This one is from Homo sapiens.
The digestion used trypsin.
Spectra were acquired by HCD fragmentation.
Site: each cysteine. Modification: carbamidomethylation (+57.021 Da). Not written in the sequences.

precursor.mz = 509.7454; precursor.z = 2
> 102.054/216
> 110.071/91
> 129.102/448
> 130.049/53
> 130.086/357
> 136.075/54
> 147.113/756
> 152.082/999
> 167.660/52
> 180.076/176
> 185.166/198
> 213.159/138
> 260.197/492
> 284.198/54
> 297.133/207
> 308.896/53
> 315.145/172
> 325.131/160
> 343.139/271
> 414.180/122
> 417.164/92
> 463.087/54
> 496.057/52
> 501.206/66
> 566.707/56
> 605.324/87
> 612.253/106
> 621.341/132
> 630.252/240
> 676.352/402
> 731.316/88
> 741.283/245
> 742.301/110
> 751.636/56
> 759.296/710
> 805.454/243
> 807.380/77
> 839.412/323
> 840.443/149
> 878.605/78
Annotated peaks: {"147.11": "y1", "260.20": "y2", "676.35": "y6", "839.41": "y7", "180.08": "b1", "343.14": "b2", "414.18": "b3", "501.21": "b4", "630.25": "b5", "759.30": "b6", "129.10": "y1-18", "130.09": "y1-17", "325.13": "b2-18", "741.28": "b6-18", "152.08": "a1", "315.15": "a2", "417.16": "internal-ASEE", "102.05": "immonium E", "110.07": "immonium H", "136.08": "immonium Y"}
Matches: {"[Acetyl]-HYASEEIK": "99%"}
PTMs: acetylation on the N-terminus | Formula: C45H67N11O16 | Theoretical neutral mass: 1017.4767 Da | Source protein: Spectrin beta chain, non-erythrocytic 1 (SPTBN1, Q01082) | Location: 1982-1989 | Protein's organism: Homo sapiens | Neutral mass: 1017.476 Da